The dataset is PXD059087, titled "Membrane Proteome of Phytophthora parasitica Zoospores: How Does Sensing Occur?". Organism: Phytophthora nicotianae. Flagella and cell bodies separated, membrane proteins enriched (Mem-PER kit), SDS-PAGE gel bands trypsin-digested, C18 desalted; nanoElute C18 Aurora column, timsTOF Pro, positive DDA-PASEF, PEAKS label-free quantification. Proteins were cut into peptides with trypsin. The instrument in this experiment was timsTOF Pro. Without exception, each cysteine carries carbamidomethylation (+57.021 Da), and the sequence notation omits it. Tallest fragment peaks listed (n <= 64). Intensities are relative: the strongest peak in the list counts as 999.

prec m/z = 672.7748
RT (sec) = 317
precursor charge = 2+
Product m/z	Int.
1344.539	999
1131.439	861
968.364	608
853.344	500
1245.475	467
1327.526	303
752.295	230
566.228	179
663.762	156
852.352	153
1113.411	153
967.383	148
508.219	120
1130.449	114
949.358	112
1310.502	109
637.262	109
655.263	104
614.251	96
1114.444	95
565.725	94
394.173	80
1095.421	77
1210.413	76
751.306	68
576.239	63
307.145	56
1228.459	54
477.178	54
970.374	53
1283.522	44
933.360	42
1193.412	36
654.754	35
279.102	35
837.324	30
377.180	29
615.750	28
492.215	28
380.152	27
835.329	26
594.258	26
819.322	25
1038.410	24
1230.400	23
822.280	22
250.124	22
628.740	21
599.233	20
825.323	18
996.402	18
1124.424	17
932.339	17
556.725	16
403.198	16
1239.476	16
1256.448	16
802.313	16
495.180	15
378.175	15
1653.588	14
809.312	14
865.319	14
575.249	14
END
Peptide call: VNYDTN(+0.98)ENSCK - highly likely, 95%
Modified residues: deamidation on N6
Molecular formula: C53H81N15O24S
Precursor error: +3.8 ppm
Matched intensity: 66%
Bonds covered: 9 of 10
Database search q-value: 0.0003
Peak annotations:
1344.539 → precursor
1131.439 → y9
968.364 → y8
853.344 → y7
1245.475 → y10
752.295 → y6
663.762 → precursor-H2O++
1113.411 → y9-H2O
508.219 → y4
637.262 → y5
394.173 → y3
576.239 → b5-NH3
307.145 → y2
1228.459 → y10-NH3
933.360 → b8-H2O
837.324 → b7
377.180 → b3
492.215 → b4
835.329 → y7-H2O
819.322 → b7-H2O
1038.410 → b9
575.249 → b5-H2O